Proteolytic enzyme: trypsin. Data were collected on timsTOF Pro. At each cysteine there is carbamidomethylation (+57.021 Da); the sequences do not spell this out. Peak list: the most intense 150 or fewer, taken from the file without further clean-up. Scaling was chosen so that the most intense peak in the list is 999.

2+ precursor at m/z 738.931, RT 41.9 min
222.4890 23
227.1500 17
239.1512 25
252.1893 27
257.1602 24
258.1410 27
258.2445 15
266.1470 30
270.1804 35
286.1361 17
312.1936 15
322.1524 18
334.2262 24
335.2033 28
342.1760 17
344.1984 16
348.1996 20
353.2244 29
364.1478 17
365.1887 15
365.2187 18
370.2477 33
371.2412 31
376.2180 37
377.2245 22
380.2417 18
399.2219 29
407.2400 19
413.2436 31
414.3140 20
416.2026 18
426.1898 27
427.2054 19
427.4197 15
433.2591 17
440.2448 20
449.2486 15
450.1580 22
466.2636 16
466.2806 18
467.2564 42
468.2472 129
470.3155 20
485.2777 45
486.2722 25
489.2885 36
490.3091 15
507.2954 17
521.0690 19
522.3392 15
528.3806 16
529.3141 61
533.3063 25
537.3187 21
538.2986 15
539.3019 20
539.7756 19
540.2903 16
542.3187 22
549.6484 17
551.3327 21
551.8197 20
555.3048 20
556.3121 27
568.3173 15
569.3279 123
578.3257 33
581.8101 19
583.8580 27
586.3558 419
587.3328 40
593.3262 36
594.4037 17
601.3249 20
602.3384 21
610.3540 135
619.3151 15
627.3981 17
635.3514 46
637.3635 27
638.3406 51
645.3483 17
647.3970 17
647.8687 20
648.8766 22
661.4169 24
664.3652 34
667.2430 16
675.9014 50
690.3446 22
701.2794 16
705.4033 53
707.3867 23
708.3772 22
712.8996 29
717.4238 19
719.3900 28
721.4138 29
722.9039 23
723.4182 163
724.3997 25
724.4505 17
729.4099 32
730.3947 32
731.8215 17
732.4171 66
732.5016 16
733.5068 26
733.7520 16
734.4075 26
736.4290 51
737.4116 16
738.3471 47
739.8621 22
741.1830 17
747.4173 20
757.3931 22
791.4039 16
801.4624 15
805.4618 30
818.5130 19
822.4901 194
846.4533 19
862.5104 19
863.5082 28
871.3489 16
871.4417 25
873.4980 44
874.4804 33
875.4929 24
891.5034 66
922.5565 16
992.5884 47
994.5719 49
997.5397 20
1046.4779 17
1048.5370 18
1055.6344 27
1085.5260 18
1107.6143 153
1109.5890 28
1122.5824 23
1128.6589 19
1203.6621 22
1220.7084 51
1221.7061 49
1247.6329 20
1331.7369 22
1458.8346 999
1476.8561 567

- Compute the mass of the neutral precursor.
  That works out to 1475.847 Da: (m/z − 1.00728) × 2.

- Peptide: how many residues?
  13 residues long.

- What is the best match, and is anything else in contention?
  {"QKLDAVVHPITQK": 0.99}

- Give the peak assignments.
  239.1512: b2-H2O, 257.1602: b2, 258.1410: y2-NH3, 270.1804: internal AVV, 312.1936: internal PIT, 353.2244: b3-NH3, 370.2477: b3, 376.2180: y3, 407.2400: internal AVVH, 433.2591: internal VVHP, 467.2564: b4-H2O, 468.2472: b4-NH3, 485.2777: b4, 486.2722: b9-NH3(2+), 538.2986: b5-H2O, 542.3187: b10-H2O(2+), 551.3327: b10(2+), 556.3121: b5, 569.3279: y5-NH3, 586.3558: y5, 593.3262: b11-NH3(2+), 602.3384: y11-NH3(2+), 637.3635: b6-H2O, 638.3406: b6-NH3, 705.4033: y6-H2O, 723.4182: y6, 736.4290: b7-H2O, 805.4618: y7-NH3, 822.4901: y7, 863.5082: a8, 873.4980: b8-H2O, 874.4804: b8-NH3, 891.5034: b8, 992.5884: y9, 1107.6143: y10, 1203.6621: y11-NH3, 1220.7084: y11, 1221.7061: y11 M+1, 1476.8561: parent

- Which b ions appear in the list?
  b2, b3, b4, b5, b8 and b10.

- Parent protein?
  Endoplasmic reticulum chaperone BiP (bip1, P36604), residues 627 to 639.

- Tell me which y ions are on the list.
  y3, y5, y6, y7, y9, y10 and y11.